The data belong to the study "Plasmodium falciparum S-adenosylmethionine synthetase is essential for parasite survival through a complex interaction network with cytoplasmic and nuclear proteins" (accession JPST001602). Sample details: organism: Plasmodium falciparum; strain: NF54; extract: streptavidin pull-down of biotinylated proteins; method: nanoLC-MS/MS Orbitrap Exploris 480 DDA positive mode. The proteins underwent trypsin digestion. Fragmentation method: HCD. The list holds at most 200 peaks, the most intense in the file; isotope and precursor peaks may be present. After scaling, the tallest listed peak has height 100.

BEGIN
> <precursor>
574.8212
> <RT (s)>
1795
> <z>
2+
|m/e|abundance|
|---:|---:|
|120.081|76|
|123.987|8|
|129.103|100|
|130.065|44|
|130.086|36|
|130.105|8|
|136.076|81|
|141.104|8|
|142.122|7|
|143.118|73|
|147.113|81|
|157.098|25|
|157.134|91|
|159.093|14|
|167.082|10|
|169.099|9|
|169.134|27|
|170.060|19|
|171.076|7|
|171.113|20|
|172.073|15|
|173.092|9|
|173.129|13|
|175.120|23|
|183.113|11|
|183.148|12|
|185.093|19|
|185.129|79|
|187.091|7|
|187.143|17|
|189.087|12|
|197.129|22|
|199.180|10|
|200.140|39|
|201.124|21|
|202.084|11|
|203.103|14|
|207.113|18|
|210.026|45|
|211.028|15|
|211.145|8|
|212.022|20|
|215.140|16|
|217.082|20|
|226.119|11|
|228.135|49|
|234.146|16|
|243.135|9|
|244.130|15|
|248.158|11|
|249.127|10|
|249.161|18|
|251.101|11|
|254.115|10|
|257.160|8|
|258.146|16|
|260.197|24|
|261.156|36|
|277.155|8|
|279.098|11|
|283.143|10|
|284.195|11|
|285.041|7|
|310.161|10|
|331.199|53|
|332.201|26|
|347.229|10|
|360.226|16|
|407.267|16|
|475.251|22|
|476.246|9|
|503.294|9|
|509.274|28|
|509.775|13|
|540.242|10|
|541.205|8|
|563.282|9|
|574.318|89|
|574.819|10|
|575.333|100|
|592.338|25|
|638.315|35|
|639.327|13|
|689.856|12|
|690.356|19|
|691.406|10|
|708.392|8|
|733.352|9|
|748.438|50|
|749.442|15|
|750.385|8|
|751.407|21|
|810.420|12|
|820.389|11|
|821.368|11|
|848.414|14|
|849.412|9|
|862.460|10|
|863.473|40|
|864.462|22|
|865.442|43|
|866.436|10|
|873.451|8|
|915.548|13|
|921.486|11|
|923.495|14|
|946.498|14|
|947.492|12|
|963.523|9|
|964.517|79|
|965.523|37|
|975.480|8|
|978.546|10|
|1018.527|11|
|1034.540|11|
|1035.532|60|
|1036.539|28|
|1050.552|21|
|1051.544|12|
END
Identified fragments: 147.113 y1 +K | 260.197 y2 +L | 407.267 y3 +F | 592.338 y5 +NA | 691.406 y6 +V | 748.438 y7 +G | 863.473 y8 +D | 964.517 y9 +T | 1035.532 y10 +A | 185.129 b2 +IA | 129.103 y1-H2O | 130.086 y1-NH3 | 946.498 y9-H2O | 1018.527 y10-NH3 | 509.274 y10-H2O^2+ | 157.134 a2 | 574.819 parent^2+ | 120.081 F immonium | 130.105 y1-H2O iso1 | 509.775 y10-H2O^2+ iso1 | 749.442 y7 iso1 | 965.523 y9 iso1 | 1036.539 y10 iso1
Proposed peptide: IATDGVNAFLK
ID confidence: confident, 99%
PTMs: none; Calculated monoisotopic mass: 1147.6237 Da; Cleavages seen: 9 of 10; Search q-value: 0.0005; Observed mass: 1147.628 Da; Order taken from the database: N7-A8